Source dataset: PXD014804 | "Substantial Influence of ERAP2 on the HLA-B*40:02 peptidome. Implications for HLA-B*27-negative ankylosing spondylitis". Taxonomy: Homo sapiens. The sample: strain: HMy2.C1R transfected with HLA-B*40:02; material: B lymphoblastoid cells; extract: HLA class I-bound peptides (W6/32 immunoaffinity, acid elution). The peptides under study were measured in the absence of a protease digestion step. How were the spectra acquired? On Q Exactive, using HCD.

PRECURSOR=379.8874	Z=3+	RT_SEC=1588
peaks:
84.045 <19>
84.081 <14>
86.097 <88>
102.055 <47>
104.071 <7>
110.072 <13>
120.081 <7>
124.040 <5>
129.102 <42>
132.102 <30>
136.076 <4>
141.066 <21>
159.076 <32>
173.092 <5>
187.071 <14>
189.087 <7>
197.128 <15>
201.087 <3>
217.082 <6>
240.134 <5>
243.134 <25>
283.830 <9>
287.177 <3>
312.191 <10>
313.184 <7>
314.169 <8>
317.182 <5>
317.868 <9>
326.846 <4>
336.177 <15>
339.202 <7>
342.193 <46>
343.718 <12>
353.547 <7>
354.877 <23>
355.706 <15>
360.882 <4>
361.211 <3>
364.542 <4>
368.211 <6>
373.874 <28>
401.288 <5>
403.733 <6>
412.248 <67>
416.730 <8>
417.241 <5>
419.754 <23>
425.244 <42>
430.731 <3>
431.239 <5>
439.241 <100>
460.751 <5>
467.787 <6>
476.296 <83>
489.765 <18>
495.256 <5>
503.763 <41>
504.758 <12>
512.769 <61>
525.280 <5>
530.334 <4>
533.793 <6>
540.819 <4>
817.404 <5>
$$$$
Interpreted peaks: L/I immonium (86.10), y7(2+) (476.30), y6(2+) (412.25), E immonium (102.06), a2 (159.08), y1 (132.10), E-18 immonium (84.05), b2 (187.07), K-17 immonium (84.08), H immonium (110.07), y5(2+) (343.72), y7(3+) (317.87), b7-18(2+) (416.73), y6-17(2+) (403.73), y7-17(2+) (467.79), y3 (401.29), y8(2+) (540.82), y4 (530.33), y8(3+) (360.88)
Proposed peptide: GEKHRELRL, 99%
Mods: none; Chemical formula: C48H84N18O14; Precursor mass error: -0.9 ppm; Intensity explained: 40%; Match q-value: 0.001; Source protein: Coiled-coil domain-containing protein 12 (CCDC12, Q8WUD4); Taxon: Homo sapiens; Measured neutral mass: 1136.640 Da